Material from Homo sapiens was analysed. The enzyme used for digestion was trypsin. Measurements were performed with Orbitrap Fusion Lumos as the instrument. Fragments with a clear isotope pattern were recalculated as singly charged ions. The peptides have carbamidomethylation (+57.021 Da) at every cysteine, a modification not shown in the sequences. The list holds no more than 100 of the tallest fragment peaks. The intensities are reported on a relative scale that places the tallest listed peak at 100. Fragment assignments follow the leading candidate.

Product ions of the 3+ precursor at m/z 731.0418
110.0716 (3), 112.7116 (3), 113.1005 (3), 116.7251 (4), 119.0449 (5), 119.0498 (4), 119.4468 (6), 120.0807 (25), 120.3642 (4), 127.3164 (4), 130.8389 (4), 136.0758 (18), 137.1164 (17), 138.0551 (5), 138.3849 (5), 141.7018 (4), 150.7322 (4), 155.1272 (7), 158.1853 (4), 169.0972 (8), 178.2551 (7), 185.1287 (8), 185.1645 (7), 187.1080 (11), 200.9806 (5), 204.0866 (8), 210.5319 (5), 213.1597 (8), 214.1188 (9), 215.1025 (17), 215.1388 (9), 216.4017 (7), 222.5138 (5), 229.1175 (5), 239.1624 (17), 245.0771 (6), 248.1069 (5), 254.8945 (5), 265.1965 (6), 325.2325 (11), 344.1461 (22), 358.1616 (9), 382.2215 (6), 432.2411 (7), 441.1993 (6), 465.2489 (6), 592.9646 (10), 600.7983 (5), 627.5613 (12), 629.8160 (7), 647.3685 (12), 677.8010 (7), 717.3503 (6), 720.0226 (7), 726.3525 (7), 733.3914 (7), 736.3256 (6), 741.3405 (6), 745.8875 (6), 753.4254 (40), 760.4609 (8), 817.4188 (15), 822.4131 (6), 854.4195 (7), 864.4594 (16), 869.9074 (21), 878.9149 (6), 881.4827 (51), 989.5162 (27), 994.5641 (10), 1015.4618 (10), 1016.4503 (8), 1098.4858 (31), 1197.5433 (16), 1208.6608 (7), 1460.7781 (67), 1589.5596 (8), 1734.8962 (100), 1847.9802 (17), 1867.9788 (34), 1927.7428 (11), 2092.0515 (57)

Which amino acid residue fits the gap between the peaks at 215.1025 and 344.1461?
The peaks are 129.0436 apart, matching glutamate (E) with residue mass 129.0426.

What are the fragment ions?
y15 (1734.8962) | y18 (2092.0515) | y8 (881.4827) | y7 (753.4254) | b9 (1098.4858) | b3 (344.1461) | y16 (1847.9802) | y1-H2O (137.1164) | b2 (215.1025) | y8-NH3 (864.4594) | b10 (1197.5433) | y14²⁺ (817.4188) | y3 (325.2325) | a2 (187.1080) | y9 (994.5641) | int DEL (358.1616) | int LT (215.1388) | int VL (213.1597) | y11 (1208.6608) | int VL-CO (185.1645) | y8-H2O²⁺ (432.2411) | y1 (155.1272) | int DE (245.0771)

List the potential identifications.
VDELTCEK[+8.0142]DVLQGELEAVK[+8.0142]
Reliability: confident, 99%

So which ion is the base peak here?
The peak at m/z 1734.8962 is assigned to y15, which represents the last 15 residues (TCEKDVLQGELEAVK), charge 1+.

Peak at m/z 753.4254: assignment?
The ion at m/z 753.4254 is y7, corresponding to the last 7 residues (GELEAVK), charge 1+.

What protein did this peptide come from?
C-Jun-amino-terminal kinase-interacting protein 4 (SPAG9, O60271), residues 438 to 456.

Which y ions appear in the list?
y1, y3, y7, y8, y9, y11, y14, y15, y16 and y18.